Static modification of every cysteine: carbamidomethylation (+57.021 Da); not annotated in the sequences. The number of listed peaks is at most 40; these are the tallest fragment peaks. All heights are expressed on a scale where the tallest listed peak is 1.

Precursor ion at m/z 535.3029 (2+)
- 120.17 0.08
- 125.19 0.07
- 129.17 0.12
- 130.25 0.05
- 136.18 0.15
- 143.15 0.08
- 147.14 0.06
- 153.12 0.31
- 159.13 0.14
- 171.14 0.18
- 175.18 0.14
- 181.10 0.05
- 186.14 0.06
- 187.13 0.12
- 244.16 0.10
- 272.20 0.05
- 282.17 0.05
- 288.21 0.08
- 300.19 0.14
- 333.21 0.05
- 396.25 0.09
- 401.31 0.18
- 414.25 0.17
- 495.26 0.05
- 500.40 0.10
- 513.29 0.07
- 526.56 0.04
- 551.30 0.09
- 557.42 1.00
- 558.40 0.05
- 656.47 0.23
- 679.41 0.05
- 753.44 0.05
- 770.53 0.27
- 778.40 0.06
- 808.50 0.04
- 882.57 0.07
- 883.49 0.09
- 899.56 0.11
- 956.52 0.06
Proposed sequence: (ac)-AGENVGVLLR
Certainty: very strong
Runners-up: none in contention
Modified residues: acetylation on the N-terminus; Chemical formula: C46H80N14O15; Explained intensity: 72%; Cleavages seen: 9 of 9; Order not fixed by the main ion series: none
Marked peaks: y5 = 557.42, b2-H2O = 153.12, y7 = 770.53, y6 = 656.47, y3 = 401.31, b2 = 171.14, b4 = 414.25, y1 = 175.18, b3 = 300.19, y8 = 899.56, y4 = 500.40, b4-H2O = 396.25, y2 = 288.21, a2 = 143.15, y8-NH3 = 882.57, b5 = 513.29, y9 = 956.52, y7-NH3 = 753.44, y5 13C = 558.40, b5-H2O = 495.26, b3-H2O = 282.17, a3 = 272.20, prec-H2O^2 = 526.56

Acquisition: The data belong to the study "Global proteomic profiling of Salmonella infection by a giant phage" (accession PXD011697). The study asks whether mass spectrometry can characterise the proteome of the giant Salmonella phage SPN3US during liquid infection of Salmonella Typhimurium. Cultures were infected with phage or mock-infected with buffer and sampled at several time points after infection. Whole-cell proteins were separated by SDS-PAGE and each lane was cut into slices for LC-MS/MS. Experimental condition: organism: Salmonella enterica serovar Typhimurium; material: cells; medium: M9CA medium with glucose. Protease: trypsin. MS used: Orbitrap Fusion Lumos. Expect fragment mass errors of up to 0.5 m/z.